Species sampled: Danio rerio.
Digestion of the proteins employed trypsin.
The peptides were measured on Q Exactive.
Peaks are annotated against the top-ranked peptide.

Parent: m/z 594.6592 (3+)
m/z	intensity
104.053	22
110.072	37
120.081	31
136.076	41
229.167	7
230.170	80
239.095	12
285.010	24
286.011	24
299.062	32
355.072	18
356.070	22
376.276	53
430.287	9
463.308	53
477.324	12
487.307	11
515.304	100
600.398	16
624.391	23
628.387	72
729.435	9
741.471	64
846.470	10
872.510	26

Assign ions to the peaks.
515.30  b3
230.17  cleaved tag
628.39  b4
741.47  b5
463.31  y2
376.28  y1
136.08  imm(Y)
110.07  imm(H)
872.51  b6
104.05  imm(M)
487.31  a3
846.47  y5-64

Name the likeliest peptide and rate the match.
(+229.16)-VADLLMYM(+15.99)HSK(+229.16)
Posterior probability: 0.95

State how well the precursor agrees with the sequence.
Referenced to the computed m/z of 594.6613, the error is -3.6 ppm.

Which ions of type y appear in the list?
y1 and y2.

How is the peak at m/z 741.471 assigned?
m/z 741.471: b5, the first 5 residues (VADLL), charge 1+.